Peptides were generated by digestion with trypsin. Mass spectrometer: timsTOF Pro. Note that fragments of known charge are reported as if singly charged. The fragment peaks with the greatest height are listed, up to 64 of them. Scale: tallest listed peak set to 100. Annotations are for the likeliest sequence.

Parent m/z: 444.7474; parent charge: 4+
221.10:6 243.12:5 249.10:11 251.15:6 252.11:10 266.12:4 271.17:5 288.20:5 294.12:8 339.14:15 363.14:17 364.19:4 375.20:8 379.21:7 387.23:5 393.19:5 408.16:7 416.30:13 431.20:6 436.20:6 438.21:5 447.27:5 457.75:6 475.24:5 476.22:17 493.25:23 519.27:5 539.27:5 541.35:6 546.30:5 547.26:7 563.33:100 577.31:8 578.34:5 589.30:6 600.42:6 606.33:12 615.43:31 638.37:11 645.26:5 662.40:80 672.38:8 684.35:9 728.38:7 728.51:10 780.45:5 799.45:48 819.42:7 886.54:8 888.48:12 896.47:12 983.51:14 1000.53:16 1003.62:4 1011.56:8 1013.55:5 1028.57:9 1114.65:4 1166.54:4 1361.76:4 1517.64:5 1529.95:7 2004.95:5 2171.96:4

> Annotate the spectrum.
internal HN (252.11), y2 (288.20), internal SNH (339.14), internal VFQ (375.20), b3 (379.21), internal VSNH (438.21), b4-18 (475.24), b4-17 (476.22), b4 (493.25), y4-17 (546.30), y4 (563.33), y10-17^2 (577.31), a5 (578.34), b5-17 (589.30), b5 (606.33), y5 (662.40), y6 (799.45), precursor^2 (888.48), y7-17 (896.47), y8-17 (983.51), y8 (1000.53)

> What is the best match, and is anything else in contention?
LQHNLAVSNHVFQLR
Conf.: 99%
Could also be: none

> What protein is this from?
Zinc finger MIZ domain-containing protein 2 (Zmiz2, Q8CIE2), residues 438 to 452.